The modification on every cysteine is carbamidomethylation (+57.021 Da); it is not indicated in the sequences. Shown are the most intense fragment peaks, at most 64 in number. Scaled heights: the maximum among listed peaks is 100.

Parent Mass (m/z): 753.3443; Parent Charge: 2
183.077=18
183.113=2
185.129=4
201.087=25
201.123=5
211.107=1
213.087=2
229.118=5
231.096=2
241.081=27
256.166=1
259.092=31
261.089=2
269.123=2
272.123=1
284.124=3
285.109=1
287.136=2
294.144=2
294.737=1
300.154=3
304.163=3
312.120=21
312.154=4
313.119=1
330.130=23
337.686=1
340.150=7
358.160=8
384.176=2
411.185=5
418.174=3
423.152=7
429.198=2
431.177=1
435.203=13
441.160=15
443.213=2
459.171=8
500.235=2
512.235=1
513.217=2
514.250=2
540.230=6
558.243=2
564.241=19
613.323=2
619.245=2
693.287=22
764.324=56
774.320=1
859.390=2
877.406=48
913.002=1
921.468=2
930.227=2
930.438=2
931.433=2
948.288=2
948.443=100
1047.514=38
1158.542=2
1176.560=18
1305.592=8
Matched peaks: 948.44 is y8; 764.32 is y6; 877.41 is y7; 1047.51 is y9; 259.09 is EE internal; 241.08 is EE-H2O internal; 201.09 is b2; 330.13 is b3; 693.29 is y5; 312.12 is b3-H2O; 564.24 is y4; 183.08 is b2-H2O; 1176.56 is y10; 441.16 is b4-H2O; 435.20 is y3; 358.16 is EEV internal; 459.17 is b4; 1305.59 is y11; 340.15 is EEV-H2O internal; 540.23 is b5-H2O; 201.12 is EV-CO internal; 229.12 is EV internal; 185.13 is AL internal; 304.16 is y2; 300.15 is EVA internal; 418.17 is y3-NH3; 429.20 is AEEV internal; 287.14 is y2-NH3; 443.21 is LAEE internal; 231.10 is EE-CO internal; 1158.54 is y10-H2O; 930.44 is y8-H2O; 558.24 is b5; 859.39 is y7-H2O; 261.09 is EM internal; 211.11 is EV-H2O internal; 256.17 is ALA internal; 431.18 is a4
What it could be:
1. EAEEVALAEEMER (99%)
Modified residues: none | Chemical formula: C61H100N16O26S | Theoretical neutral mass: 1504.6715 Da | Cleavages seen: 10 of 12 | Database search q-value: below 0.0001 | From protein: Uncharacterized protein (LMXM_19_1160, E9AS67) | Organism: Leishmania mexicana | Neutral mass: 1504.674 Da

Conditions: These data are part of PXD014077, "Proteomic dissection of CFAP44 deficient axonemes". Species: Leishmania mexicana MHOM/GT/2001/U1103. Experimental condition: strain: MHOM/GT/2001/U1103 Cas9 T7; material: flagellar skeletons (axonemes) of promastigotes; genotype: parental (Cas9 T7); extract: detergent- and salt-insoluble flagellar skeleton fraction. Protein cleavage by trypsin. Recorded with HCD fragmentation (instrument: Q Exactive).